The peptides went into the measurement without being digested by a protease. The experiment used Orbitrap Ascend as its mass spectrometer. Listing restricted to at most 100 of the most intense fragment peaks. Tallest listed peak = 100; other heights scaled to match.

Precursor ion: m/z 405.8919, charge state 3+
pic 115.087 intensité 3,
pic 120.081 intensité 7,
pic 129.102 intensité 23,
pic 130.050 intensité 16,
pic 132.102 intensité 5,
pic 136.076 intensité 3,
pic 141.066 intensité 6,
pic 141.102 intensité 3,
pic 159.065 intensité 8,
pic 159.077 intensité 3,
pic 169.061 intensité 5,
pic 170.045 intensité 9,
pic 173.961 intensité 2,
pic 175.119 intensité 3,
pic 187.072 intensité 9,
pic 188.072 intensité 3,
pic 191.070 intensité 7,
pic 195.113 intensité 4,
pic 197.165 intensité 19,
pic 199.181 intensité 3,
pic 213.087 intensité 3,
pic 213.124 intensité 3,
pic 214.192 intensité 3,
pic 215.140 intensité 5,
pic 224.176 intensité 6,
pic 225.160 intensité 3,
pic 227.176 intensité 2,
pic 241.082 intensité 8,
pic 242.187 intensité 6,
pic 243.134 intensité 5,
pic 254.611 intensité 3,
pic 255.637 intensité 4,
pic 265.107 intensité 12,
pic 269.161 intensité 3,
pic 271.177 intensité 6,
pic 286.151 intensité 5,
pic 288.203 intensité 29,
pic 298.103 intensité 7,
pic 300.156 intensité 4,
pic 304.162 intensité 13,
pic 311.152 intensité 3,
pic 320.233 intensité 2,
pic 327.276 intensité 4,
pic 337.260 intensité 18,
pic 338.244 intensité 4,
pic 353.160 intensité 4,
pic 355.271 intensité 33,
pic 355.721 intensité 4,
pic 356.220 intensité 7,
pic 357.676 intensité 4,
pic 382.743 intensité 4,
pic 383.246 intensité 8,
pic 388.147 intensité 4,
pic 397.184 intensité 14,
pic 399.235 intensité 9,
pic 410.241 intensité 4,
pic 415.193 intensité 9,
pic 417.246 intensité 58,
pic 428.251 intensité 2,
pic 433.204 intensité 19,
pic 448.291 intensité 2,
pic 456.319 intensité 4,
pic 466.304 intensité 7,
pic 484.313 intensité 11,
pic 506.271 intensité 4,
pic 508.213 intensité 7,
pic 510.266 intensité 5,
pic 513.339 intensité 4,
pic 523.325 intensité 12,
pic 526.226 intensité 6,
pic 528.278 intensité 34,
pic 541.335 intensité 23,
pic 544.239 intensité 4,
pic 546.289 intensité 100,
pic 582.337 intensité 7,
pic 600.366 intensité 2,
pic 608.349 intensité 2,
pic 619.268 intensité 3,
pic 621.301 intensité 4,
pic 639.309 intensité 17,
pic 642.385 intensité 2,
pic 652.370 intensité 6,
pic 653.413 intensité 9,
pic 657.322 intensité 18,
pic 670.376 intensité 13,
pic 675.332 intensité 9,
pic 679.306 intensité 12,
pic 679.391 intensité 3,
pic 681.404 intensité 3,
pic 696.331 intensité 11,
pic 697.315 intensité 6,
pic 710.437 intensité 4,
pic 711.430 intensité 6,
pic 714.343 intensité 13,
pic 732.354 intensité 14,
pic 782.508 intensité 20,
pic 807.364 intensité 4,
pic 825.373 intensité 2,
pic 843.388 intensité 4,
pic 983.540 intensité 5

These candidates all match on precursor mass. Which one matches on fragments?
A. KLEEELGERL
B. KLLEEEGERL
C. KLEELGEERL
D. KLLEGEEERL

Choice D (KLLEGEEERL). b and y ions that find a matching peak: 4 for A, 7 for B, 6 for C and 11 for D.

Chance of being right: 0.99
Peaks accounted for: y1 at 132.102 | internal EG-CO at 159.077 | internal EG-H2O at 169.061 | internal EG at 187.072 | internal LL-CO at 199.181 | a2 at 214.192 | internal LE-CO at 215.140 | b2-H2O at 224.176 | b2-NH3 at 225.160 | internal LL at 227.176 | b2 at 242.187 | internal LE at 243.134 | y2-NH3 at 271.177 | internal ER at 286.151 | y2 at 288.203 | internal LEG at 300.156 | a3 at 327.276 | b3-H2O at 337.260 | b3-NH3 at 338.244 | b3 at 355.271 | internal LLE at 356.220 | y6-H2O^2+ at 357.676 | internal EER-H2O at 397.184 | y3-H2O at 399.235 | internal EER at 415.193 | y3 at 417.246 | a4 at 456.319 | b4-H2O at 466.304 | b4 at 484.313 | a5 at 513.339 | b5-H2O at 523.325 | y4-H2O at 528.278 | b5 at 541.335 | internal EEER at 544.239 | y4 at 546.289 | a6 at 642.385 | b6-H2O at 652.370 | y5-H2O at 657.322 | b6 at 670.376 | y5 at 675.332 | y6-H2O at 714.343 | y6 at 732.354 | y7-H2O at 843.388